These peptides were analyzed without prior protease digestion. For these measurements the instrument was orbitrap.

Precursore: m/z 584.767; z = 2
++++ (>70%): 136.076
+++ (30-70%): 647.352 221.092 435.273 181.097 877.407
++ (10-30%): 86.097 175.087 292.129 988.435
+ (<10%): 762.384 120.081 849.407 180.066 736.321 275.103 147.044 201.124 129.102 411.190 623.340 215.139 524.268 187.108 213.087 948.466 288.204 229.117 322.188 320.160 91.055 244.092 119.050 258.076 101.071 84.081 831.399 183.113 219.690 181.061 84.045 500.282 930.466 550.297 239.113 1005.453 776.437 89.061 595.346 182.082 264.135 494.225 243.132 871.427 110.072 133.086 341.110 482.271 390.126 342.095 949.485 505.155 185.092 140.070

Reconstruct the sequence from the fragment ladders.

The neutral mass calculated from the precursor m/z 584.767 and charge 2+ is 1167.519 Da.

y ions, from the C-terminus, starting at water plus a proton (19.018):
y2 322.188: +303.170 = possibly F + R
y3 435.273: +113.085 = L/I
y4 550.297: +115.024 = D
y5 647.352: +97.055 = P
y6 762.384: +115.032 = D
y7 877.407: +115.023 = D
y8 1005.453: +128.046 = Q
Delta (MH+ - last y): 163.07 = Y

What the steps support is YQDDPDL{303.170}; they leave the rest open. Mass does not tell L from I, so L stands for either.

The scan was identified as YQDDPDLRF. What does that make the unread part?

Gap 303.170 -> RF (303.170)
Its calculated mass is 1167.520 Da, and the precursor gives 1167.519.

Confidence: 99%
Fragment annotation: y2 = 322.188, y3 = 435.273, y4 = 550.297, y5 = 647.352, y6 = 762.384, y7 = 877.407, y8 = 1005.453, b2 = 292.129, y8-NH3 = 988.435, y8-H2O++ = 494.225, b2-NH3 = 275.103, b3-NH3 = 390.126, b4-NH3 = 505.155, a2 = 264.135, int. DP-CO = 185.092, int. DL-CO = 201.124, int. DP = 213.087, int. DL = 229.117, int. QD = 244.092, int. PDLR = 482.271, imm Q-NH3 = 84.045, imm L/I = 86.097, imm Q = 101.071, imm F = 120.081, imm Y = 136.076